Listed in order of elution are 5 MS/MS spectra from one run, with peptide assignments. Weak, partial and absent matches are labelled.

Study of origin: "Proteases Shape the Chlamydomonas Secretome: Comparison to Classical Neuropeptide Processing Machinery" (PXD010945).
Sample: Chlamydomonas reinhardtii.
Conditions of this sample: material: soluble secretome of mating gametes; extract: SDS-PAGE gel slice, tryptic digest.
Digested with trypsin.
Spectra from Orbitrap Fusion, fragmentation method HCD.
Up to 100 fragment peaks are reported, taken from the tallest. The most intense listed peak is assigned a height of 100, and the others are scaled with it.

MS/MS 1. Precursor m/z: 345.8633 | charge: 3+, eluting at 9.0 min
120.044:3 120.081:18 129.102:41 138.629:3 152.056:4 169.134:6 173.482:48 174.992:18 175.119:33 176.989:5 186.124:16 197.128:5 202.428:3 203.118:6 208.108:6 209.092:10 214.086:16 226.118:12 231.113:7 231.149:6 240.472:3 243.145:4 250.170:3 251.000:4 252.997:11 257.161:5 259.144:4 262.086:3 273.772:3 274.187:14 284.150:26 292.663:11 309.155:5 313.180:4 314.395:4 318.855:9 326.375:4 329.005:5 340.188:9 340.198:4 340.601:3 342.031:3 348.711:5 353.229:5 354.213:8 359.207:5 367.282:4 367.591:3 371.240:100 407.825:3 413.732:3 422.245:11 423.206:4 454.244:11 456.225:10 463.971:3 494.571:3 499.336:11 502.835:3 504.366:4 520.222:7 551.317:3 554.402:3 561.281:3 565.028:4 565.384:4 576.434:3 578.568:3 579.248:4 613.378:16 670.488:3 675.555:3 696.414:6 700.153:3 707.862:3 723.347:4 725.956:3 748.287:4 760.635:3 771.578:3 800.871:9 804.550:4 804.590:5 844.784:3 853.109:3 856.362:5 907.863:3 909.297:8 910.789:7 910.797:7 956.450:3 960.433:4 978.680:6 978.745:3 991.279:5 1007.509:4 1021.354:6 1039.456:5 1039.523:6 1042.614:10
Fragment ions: 175.119: y1, 274.187: y2, 371.240: y3, 186.124: y3++, 499.336: y4, 250.170: y4++, 613.378: y5, 454.244: y7++, 423.206: b3, 257.161: y2-NH3, 353.229: y3-H2O, 354.213: y3-NH3, 696.414: y6-CH4SO, 422.245: y7-CH4SO++, 259.144: b2-NH3, 359.207: b3-CH4SO, 520.222: b4-NH3, 340.188: precursor-NH3+++, 340.198: internal NKP, 120.081: immonium F
Candidates, best first:
* KFM[+15.9949]NKPVR: 99%
Cleavages seen: 6 of 7 | Taxon: Chlamydomonas reinhardtii

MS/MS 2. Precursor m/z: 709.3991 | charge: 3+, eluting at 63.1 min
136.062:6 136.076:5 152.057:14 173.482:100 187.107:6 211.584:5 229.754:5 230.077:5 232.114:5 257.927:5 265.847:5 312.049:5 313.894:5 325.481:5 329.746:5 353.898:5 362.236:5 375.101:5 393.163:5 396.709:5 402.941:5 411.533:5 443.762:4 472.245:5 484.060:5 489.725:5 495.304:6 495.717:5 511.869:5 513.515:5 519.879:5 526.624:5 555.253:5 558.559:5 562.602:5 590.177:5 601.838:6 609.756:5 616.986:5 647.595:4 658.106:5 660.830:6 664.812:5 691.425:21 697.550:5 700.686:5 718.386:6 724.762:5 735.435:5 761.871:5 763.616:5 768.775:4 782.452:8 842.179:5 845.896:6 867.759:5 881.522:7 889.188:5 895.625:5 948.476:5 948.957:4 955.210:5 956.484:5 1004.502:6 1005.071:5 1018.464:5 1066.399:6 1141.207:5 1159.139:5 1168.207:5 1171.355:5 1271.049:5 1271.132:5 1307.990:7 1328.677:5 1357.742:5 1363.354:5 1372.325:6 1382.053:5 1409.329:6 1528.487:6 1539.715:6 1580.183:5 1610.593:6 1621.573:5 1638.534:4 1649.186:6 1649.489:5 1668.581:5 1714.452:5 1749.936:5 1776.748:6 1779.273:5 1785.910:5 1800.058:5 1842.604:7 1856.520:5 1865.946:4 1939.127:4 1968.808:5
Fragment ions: 782.452: y7, 881.522: y8, 718.386: y14++, 495.304: b5, 691.425: b7
Candidates, best first:
* AGRPIPVPGSGQQVTQLGHVK: 60%

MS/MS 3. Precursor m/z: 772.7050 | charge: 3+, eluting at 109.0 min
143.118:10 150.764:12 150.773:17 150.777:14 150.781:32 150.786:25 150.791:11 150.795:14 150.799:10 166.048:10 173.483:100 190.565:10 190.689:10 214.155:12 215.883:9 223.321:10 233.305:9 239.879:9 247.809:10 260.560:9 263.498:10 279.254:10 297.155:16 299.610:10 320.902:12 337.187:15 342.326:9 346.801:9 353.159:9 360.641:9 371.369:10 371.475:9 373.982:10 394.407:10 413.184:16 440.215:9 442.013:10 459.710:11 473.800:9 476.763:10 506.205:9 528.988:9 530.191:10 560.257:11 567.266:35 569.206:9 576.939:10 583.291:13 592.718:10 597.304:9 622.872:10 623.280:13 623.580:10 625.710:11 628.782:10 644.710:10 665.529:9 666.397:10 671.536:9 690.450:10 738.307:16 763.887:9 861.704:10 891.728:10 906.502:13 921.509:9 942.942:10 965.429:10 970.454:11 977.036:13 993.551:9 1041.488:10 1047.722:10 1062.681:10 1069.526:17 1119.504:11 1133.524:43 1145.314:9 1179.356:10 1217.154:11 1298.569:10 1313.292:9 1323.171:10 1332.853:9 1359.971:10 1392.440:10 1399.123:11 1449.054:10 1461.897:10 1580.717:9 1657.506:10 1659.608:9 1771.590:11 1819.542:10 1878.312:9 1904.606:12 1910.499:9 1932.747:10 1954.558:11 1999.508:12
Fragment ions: 623.280: y5, 738.307: y6, 965.429: y8, 1133.524: y10, 567.266: y10++, 1069.526: y10-CH4SO, 413.184: b4-NH3, 560.257: b5-NH3, 214.155: a2
Candidates, best first:
* QIGMFSFTGLTPAQVDNM[+15.9949]TNK: 60%

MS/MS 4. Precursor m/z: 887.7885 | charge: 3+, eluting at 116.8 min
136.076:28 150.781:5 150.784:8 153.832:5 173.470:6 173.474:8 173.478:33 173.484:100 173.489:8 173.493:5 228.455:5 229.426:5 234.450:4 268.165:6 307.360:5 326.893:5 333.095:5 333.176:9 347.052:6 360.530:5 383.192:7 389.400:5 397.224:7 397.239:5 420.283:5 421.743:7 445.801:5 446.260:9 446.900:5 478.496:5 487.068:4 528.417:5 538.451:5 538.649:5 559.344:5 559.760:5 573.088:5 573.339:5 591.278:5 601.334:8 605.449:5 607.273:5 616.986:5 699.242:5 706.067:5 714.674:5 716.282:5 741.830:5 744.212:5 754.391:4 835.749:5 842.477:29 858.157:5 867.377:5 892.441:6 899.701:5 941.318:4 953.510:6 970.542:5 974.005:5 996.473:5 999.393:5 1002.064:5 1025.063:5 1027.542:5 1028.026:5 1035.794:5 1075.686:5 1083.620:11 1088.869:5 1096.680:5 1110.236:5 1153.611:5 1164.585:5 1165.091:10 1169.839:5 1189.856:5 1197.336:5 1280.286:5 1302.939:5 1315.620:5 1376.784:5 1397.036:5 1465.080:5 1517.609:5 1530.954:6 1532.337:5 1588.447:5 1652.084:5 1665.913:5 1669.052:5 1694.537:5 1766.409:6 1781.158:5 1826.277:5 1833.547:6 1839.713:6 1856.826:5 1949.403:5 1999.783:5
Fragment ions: 333.176: y3, 446.260: y4, 559.344: y5, 842.477: y7, 421.743: y7++, 970.542: y8, 1083.620: y9, 1164.585: y21++, 601.334: b6, 953.510: y8-NH3, 573.339: a6, 136.076: immonium Y, 1165.091: y21++ M+1
Candidates, best first:
* GIYPAVDPLESTSTM[+15.9949]LQPWILGEK: 90%
Cleavages seen: 8 of 23

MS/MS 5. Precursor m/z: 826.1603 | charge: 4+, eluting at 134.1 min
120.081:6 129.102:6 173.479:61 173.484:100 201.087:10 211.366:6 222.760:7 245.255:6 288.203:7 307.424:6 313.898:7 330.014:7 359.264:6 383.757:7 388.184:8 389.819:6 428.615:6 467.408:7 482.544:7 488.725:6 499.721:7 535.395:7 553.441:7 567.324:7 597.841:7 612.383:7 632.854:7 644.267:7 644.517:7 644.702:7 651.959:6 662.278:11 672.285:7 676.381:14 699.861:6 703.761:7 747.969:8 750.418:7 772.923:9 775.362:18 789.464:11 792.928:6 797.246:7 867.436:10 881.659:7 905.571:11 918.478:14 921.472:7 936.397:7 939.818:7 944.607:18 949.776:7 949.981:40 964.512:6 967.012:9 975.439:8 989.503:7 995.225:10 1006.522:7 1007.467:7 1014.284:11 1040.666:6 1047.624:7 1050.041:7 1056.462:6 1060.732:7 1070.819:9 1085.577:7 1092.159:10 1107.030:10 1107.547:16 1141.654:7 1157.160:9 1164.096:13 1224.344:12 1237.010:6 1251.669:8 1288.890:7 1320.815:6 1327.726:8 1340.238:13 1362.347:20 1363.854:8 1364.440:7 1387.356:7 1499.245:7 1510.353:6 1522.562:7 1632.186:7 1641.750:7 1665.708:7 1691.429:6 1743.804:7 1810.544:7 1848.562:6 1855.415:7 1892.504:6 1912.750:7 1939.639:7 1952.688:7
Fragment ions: 288.203: y2, 676.381: y5, 789.464: y6, 921.472: y15++, 949.981: y16++, 1006.522: y17++, 1050.041: y18++, 1107.547: y19++, 1164.096: y20++, 662.278: b6, 775.362: b7, 975.439: b9, 612.383: y5-CH4SO, 1141.654: y10-CH4SO, 644.267: b6-H2O, 120.081: immonium F
Candidates, best first:
* QAFDEAIAELDSLGEESYKDSTLIM[+15.9949]QLLR: 90%
Cleavages seen: 11 of 28 | Taxon: Chlamydomonas reinhardtii